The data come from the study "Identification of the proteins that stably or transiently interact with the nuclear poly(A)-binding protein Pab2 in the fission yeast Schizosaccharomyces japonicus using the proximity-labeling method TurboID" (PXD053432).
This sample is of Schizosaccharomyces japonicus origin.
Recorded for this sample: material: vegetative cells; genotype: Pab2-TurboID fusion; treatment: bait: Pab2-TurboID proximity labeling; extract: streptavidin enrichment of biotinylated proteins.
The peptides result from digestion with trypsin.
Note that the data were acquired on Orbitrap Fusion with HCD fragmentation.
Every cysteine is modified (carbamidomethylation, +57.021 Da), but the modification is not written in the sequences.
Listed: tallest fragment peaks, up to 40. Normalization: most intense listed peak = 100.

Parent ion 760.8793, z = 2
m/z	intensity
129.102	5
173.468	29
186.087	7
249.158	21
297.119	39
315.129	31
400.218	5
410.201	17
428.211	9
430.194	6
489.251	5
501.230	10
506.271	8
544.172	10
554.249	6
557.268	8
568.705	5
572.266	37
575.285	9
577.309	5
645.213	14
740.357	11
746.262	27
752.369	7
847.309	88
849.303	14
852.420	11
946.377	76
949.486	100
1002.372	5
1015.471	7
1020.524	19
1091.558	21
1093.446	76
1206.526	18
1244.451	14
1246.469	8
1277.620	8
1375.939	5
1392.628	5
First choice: KDGEAAPAGFAPSFR
Posterior probability: 0.99
Elemental formula: C68H101N19O21
Calculated monoisotopic mass: 1519.7419 Da
Mass error: +1.4 ppm
Bond coverage: 7 of 14
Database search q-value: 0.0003
Precursor neutral mass: 1519.744 Da
Order taken from the database: K1-D2, G3-E4, P7-A8, G9-F10, P12-R15
Ions assigned: b4 = 430.194 | y4-17 = 489.251 | b5 = 501.230 | y4 = 506.271 | b6-18 = 554.249 | b6 = 572.266 | y5 = 577.309 | b8 = 740.357 | precursor-17(2+) = 752.369 | y9 = 949.486 | b11 = 1015.471 | y10 = 1020.524 | y11 = 1091.558 | y13 = 1277.620